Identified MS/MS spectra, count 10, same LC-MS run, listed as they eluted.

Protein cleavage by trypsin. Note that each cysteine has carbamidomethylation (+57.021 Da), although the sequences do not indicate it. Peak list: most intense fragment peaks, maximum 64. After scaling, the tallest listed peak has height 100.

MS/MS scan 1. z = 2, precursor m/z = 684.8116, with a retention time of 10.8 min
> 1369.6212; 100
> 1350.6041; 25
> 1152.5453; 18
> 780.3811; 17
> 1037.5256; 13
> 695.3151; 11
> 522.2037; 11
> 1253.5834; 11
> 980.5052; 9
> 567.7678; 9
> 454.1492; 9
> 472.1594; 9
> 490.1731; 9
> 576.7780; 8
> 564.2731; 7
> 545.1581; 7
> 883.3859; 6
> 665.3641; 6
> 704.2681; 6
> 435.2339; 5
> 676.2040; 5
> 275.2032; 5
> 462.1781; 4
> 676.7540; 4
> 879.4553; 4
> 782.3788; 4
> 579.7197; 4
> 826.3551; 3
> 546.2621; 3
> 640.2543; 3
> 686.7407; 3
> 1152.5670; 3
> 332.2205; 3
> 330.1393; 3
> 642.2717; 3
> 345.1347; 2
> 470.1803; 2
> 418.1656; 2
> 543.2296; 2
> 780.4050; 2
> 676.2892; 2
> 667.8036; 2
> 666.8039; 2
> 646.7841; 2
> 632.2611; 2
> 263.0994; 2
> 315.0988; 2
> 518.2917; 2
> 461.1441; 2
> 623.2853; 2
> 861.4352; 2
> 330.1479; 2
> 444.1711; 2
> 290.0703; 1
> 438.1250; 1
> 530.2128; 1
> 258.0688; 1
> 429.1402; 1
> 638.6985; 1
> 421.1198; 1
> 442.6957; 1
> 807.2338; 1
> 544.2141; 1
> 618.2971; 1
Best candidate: DTDGTVDFGEGKK, 0.99
Explained peaks: 275.20 is y2, 518.29 is y5, 665.36 is y6, 780.38 is y7, 879.46 is y8, 980.51 is y9, 1037.53 is y10, 1152.55 is y11, 576.78 is y11++, 1253.58 is y12, 490.17 is b5, 704.27 is b7, 861.44 is y8-H2O, 567.77 is y11-H2O++, 618.30 is y12-H2O++, 472.16 is b5-H2O, 462.18 is a5, 676.29 is prec-NH3++

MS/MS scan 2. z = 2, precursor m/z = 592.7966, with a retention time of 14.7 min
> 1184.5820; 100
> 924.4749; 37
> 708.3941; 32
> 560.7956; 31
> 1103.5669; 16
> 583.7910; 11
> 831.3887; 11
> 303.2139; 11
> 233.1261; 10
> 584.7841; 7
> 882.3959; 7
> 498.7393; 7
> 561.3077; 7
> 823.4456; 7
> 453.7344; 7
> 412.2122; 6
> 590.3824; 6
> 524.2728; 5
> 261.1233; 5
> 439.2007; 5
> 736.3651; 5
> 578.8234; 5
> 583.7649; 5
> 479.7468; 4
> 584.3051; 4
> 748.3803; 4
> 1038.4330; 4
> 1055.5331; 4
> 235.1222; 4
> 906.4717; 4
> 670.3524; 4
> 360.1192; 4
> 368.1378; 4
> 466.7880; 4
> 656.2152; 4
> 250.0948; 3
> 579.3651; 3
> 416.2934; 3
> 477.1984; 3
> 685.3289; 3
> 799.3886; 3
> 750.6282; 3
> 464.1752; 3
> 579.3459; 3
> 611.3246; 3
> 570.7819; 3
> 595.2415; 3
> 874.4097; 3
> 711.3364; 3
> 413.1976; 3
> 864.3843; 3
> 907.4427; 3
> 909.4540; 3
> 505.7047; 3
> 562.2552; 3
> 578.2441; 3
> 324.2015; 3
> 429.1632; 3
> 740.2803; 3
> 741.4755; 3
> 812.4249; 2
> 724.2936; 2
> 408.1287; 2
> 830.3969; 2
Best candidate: M[Oxidation]LTDEYIKR, 0.99
Explained peaks: 303.21 is y2, 416.29 is y3, 579.37 is y4, 708.39 is y5, 823.45 is y6, 412.21 is y6++, 924.47 is y7, 261.12 is b2, 477.20 is b4, 882.40 is b7, 906.47 is y7-H2O, 907.44 is y7-NH3, 453.73 is y7-H2O++, 413.20 is b4-CH4SO, 864.38 is b7-H2O, 233.13 is a2, 583.79 is prec-H2O++

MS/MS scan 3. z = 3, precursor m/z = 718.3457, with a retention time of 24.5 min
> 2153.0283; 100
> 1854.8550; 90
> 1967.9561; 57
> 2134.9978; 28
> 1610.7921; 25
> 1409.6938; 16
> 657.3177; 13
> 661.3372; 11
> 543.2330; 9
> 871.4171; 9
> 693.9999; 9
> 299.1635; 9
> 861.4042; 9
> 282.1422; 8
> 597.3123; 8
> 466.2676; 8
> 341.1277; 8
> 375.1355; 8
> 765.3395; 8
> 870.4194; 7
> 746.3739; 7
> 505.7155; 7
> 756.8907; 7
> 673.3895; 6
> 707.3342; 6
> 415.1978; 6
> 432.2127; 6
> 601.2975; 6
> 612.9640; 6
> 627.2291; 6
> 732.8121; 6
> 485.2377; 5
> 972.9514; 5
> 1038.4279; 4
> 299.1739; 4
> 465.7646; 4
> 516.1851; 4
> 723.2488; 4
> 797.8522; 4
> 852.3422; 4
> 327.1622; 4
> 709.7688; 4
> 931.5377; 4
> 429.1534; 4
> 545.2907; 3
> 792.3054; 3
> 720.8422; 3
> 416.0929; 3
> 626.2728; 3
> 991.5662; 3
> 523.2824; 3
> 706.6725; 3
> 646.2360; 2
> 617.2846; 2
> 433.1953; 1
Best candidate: GQIDETTSEFDKEKLQER, 0.99
Explained peaks: 432.21 is y3, 545.29 is y4, 673.39 is y5, 465.76 is y7++, 523.28 is y8++, 661.34 is y10++, 1610.79 is y13, 870.42 is y14++, 1854.86 is y15, 1967.96 is y16, 299.17 is b3, 543.23 is b5, 861.40 is b15++, 415.20 is y3-NH3, 746.37 is y12-H2O++, 282.14 is b3-NH3, 626.27 is b6-H2O, 2153.03 is prec

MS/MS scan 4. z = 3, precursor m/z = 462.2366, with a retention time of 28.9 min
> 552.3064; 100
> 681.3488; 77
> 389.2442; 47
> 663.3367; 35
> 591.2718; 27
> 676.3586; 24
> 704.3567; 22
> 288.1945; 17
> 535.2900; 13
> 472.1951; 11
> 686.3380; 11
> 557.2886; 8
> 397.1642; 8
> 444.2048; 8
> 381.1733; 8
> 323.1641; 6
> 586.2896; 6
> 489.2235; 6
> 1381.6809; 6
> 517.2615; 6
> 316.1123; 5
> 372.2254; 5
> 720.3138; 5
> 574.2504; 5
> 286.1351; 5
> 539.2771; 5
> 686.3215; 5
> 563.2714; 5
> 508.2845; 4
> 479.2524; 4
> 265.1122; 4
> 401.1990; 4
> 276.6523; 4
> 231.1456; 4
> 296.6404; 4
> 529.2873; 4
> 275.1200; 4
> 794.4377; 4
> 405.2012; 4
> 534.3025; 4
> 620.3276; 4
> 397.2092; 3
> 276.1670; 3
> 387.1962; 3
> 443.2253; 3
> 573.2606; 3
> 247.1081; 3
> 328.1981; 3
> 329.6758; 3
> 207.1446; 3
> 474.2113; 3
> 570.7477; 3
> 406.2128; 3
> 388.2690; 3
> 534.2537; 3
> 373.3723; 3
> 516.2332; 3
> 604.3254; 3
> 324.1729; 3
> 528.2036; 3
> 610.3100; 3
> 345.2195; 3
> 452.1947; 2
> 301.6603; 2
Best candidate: FKEEGIEYTIR, 0.99
Explained peaks: 288.19 is y2, 389.24 is y3, 552.31 is y4, 276.65 is y4++, 681.35 is y5, 794.44 is y6, 276.17 is b2, 405.20 is b3, 534.25 is b4, 591.27 is b5, 704.36 is b6, 372.23 is y3-NH3, 534.30 is y4-H2O, 535.29 is y4-NH3, 663.34 is y5-H2O, 610.31 is y10-H2O++, 387.20 is b3-H2O, 516.23 is b4-H2O, 573.26 is b5-H2O, 574.25 is b5-NH3, 686.34 is b6-H2O, 676.36 is a6, 316.11 is int(EEG), 444.20 is int(KEEG)

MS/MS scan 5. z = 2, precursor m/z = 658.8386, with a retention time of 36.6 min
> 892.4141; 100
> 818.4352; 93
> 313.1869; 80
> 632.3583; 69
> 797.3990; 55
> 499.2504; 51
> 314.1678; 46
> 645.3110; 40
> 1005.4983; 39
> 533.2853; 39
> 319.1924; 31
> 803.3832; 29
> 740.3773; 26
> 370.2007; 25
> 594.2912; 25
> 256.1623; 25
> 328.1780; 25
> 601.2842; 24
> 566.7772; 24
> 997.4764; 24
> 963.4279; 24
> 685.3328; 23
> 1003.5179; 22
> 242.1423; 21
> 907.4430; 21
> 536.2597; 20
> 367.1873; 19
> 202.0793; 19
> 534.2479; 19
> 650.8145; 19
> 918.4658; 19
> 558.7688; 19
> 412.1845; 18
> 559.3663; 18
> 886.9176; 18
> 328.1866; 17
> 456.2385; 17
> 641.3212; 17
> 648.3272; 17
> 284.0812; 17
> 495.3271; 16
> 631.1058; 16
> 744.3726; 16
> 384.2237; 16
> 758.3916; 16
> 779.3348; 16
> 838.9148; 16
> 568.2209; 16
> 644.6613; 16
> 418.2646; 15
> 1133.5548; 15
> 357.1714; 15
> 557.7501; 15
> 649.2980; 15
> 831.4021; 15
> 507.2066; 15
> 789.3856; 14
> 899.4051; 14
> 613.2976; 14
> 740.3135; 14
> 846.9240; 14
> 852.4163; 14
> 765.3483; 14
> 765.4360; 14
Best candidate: IAEGQWVDVTAK, 0.99
Explained peaks: 319.19 is y3, 418.26 is y4, 533.29 is y5, 632.36 is y6, 818.44 is y7, 1003.52 is y9, 566.78 is y10++, 314.17 is b3, 499.25 is b5, 685.33 is b6, 899.41 is b8

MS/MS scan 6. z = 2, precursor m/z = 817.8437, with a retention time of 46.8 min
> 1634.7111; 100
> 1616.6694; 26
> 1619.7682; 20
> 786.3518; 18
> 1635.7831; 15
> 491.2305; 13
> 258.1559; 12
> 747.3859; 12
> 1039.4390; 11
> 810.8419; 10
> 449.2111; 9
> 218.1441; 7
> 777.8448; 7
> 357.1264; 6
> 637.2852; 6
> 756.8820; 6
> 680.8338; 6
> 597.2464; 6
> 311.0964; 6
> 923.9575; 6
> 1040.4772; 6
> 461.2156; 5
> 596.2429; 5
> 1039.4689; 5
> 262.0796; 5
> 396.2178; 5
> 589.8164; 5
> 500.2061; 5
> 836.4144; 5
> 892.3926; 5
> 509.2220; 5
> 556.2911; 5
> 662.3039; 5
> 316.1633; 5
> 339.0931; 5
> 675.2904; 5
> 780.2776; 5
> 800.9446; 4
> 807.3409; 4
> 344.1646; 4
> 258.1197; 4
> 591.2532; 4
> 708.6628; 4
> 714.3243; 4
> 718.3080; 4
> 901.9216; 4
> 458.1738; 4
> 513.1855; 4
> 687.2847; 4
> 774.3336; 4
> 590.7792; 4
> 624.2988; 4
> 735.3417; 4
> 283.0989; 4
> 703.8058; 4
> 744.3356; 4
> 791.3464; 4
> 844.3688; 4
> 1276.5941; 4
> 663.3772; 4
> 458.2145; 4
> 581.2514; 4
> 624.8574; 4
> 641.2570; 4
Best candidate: WVYM[Oxidation]FTEGNANMR, 0.90
Explained peaks: 491.23 is y4, 662.30 is y6, 791.35 is y7, 892.39 is y8, 1039.47 is y9, 675.29 is y11++, 449.21 is b3, 596.24 is b4, 844.37 is b6, 774.33 is y7-NH3, 258.16 is a2, 1634.71 is prec, 1040.48 is y9 isotope

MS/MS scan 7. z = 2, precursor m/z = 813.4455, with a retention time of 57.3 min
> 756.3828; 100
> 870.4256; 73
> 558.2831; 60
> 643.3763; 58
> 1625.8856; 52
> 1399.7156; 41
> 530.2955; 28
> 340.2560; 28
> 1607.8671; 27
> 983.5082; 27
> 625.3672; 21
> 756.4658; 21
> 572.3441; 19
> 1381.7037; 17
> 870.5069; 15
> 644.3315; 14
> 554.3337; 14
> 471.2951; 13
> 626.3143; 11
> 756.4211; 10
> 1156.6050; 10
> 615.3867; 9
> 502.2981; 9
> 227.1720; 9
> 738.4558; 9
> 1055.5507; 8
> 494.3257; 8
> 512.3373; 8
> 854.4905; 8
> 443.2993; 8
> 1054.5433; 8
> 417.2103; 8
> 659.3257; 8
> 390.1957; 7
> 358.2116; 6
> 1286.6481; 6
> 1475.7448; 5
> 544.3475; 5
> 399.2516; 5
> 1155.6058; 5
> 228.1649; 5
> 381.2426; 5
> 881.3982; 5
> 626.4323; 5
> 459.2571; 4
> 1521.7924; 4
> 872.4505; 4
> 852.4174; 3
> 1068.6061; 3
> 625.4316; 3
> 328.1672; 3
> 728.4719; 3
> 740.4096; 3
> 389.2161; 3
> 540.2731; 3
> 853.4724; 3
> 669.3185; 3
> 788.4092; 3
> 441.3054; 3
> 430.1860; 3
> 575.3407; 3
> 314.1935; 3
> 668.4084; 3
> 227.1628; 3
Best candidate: LILMTAINPTPAGEGK, 0.99
Explained peaks: 390.20 is y4, 558.28 is y6, 659.33 is y7, 756.38 is y8, 870.43 is y9, 983.51 is y10, 1054.54 is y11, 1155.61 is y12, 1399.72 is y14, 227.17 is b2, 340.26 is b3, 471.30 is b4, 572.34 is b5, 643.38 is b6, 756.47 is b7, 870.51 is b8, 1068.61 is b10, 540.27 is y6-H2O, 852.42 is y9-H2O, 1381.70 is y14-H2O, 554.33 is b5-H2O, 625.37 is b6-H2O, 738.46 is b7-H2O, 853.47 is b8-NH3, 443.30 is a4, 544.35 is a5, 615.39 is a6, 728.47 is a7, 1625.89 is prec, 358.21 is int(ILM), 417.21 is int(LMTA), 459.26 is int(ILMT), 1055.55 is y11 isotope

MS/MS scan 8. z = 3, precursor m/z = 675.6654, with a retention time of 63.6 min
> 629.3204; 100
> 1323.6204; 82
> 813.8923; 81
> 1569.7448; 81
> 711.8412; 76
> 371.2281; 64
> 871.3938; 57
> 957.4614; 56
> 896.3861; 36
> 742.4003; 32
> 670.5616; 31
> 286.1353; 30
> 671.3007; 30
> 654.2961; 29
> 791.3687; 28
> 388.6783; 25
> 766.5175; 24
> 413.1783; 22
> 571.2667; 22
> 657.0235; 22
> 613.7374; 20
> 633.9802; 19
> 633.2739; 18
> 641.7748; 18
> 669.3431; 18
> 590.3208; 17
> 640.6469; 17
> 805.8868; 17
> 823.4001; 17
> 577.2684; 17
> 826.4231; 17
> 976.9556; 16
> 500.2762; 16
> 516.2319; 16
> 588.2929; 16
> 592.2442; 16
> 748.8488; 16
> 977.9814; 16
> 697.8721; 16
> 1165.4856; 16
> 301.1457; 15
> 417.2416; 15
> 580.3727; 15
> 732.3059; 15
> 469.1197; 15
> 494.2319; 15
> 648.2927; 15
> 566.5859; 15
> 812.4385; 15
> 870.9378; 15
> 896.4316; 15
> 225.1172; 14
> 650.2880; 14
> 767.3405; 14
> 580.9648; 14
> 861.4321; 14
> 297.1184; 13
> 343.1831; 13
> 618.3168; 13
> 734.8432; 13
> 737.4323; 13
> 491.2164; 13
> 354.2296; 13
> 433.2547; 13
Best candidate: IGDIGFVSNIIENHDEPR, 0.90
Explained peaks: 516.23 is y4, 767.34 is y6, 896.39 is y7, 1323.62 is y11, 711.84 is y12++, 1569.74 is y13, 813.89 is y14++, 286.14 is b3, 861.43 is y15-H2O++, 301.15 is int(VSN), 494.23 is int(IENH)

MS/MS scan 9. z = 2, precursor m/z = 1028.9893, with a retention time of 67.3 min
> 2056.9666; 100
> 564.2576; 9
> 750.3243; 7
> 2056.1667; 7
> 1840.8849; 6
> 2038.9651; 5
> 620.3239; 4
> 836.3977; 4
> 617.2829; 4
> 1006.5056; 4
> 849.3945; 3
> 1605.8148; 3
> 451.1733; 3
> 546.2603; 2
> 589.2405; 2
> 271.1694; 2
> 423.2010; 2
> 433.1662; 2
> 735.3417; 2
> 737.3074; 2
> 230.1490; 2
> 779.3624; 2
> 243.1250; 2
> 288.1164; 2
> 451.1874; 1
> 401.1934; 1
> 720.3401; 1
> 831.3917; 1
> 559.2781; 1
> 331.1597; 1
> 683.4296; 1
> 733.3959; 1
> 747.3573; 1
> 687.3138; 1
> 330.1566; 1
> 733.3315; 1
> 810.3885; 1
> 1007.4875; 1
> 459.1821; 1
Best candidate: ESAYLADVMAAVTDEDKTK, 0.99
Explained peaks: 620.32 is y5, 735.34 is y6, 836.40 is y7, 1006.51 is y9, 747.36 is y14++, 1840.88 is y17, 288.12 is b3, 451.19 is b4, 564.26 is b5, 750.32 is b7, 849.39 is b8, 230.15 is y2-H2O, 433.17 is b4-H2O, 546.26 is b5-H2O, 617.28 is b6-H2O, 831.39 is b8-H2O, 2056.97 is prec

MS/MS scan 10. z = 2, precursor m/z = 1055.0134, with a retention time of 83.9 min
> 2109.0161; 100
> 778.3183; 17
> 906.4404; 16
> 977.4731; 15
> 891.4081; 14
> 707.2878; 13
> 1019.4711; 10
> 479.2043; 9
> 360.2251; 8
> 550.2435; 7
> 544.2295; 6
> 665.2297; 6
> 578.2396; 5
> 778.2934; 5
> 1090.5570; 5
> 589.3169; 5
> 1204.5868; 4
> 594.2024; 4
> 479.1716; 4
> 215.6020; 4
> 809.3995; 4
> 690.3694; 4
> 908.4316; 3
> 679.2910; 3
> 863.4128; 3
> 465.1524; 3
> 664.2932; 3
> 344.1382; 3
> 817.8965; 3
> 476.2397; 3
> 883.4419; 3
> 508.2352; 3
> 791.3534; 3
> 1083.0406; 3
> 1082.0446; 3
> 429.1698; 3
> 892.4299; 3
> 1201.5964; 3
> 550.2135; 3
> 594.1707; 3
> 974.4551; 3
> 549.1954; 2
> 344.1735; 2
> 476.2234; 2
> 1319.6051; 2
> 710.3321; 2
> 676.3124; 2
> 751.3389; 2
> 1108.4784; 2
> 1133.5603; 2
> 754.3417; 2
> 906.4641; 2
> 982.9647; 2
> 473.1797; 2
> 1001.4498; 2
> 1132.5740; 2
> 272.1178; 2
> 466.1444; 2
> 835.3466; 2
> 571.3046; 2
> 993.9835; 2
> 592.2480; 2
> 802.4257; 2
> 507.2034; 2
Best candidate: LDDYAEALQLADTTLDDVK, 0.99
Explained peaks: 476.24 is y4, 589.32 is y5, 690.37 is y6, 906.44 is y8, 977.47 is y9, 1090.56 is y10, 883.44 is y16++, 507.20 is b4, 578.24 is b5, 707.29 is b6, 778.32 is b7, 891.41 is b8, 1019.47 is b9, 1132.57 is b10, 571.30 is y5-H2O, 1201.60 is y11-NH3, 1001.45 is b9-H2O, 679.29 is a6, 863.41 is a8, 2109.02 is prec